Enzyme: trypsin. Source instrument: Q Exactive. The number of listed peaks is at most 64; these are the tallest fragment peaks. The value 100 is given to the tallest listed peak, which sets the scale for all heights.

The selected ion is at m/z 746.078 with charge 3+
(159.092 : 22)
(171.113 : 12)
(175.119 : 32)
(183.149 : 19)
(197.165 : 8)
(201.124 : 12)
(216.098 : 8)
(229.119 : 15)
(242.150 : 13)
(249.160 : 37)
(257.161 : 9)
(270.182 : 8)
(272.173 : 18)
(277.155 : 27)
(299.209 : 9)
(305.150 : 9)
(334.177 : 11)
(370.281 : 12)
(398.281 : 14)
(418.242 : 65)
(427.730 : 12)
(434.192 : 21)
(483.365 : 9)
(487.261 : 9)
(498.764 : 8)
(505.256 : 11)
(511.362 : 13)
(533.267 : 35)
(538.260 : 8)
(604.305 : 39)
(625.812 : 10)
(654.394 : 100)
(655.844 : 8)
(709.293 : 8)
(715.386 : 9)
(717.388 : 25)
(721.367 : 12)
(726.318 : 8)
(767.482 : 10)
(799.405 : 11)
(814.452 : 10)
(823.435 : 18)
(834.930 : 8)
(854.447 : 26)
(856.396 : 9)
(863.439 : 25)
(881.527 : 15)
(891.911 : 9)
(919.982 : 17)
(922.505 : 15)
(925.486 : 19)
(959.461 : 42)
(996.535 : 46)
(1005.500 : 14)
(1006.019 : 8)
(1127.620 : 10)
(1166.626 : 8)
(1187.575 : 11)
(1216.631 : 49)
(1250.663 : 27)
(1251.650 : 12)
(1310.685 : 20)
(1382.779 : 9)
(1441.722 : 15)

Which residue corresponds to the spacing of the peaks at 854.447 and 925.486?
Taking the difference yields 71.039, in agreement with alanine (A), residue mass 71.037.

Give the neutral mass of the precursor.
Taking the proton mass 1.00728 off the m/z and then multiplying by 3 gives 2235.212 Da.

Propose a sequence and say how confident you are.
KVAVLGAGVMGSGIAAHLAN(+0.98)SGVR
Confidence in the match: almost certain

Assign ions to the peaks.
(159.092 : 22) unknown
(171.113 : 12) internal VA
(175.119 : 32) y1
(183.149 : 19) unknown
(197.165 : 8) unknown
(201.124 : 12) unknown
(216.098 : 8) unknown
(229.119 : 15) unknown
(242.150 : 13) internal LGA
(249.160 : 37) unknown
(257.161 : 9) y2-NH3
(270.182 : 8) internal VAV
(272.173 : 18) unknown
(277.155 : 27) unknown
(299.209 : 9) b3
(305.150 : 9) unknown
(334.177 : 11) unknown
(370.281 : 12) a4
(398.281 : 14) b4
(418.242 : 65) y4
(427.730 : 12) y8²⁺
(434.192 : 21) unknown
(483.365 : 9) a5
(487.261 : 9) unknown
(498.764 : 8) y10²⁺
(505.256 : 11) unknown
(511.362 : 13) b5
(533.267 : 35) y5
(538.260 : 8) unknown
(604.305 : 39) y6
(625.812 : 10) unknown
(654.394 : 100) unknown
(655.844 : 8) y14²⁺
(709.293 : 8) unknown
(715.386 : 9) unknown
(717.388 : 25) y7
(721.367 : 12) y15²⁺
(726.318 : 8) unknown
(767.482 : 10) unknown
(799.405 : 11) y17²⁺
(814.452 : 10) unknown
(823.435 : 18) unknown
(834.930 : 8) y18²⁺
(854.447 : 26) y8
(856.396 : 9) unknown
(863.439 : 25) y19²⁺
(881.527 : 15) unknown
(891.911 : 9) unknown
(919.982 : 17) y20²⁺
(922.505 : 15) unknown
(925.486 : 19) y9
(959.461 : 42) unknown
(996.535 : 46) y10
(1005.500 : 14) unknown
(1006.019 : 8) unknown
(1127.620 : 10) b13
(1166.626 : 8) y12
(1187.575 : 11) unknown
(1216.631 : 49) unknown
(1250.663 : 27) unknown
(1251.650 : 12) unknown
(1310.685 : 20) y14
(1382.779 : 9) b16
(1441.722 : 15) y15

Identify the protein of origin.
3-hydroxyacyl-CoA dehydrogenase (MXAN_5136, Q1D233), residues 7 to 30.

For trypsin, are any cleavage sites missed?
The enzyme failed to cut after K1, giving a count of 1.

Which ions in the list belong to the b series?
b3, b4, b5, b13 and b16.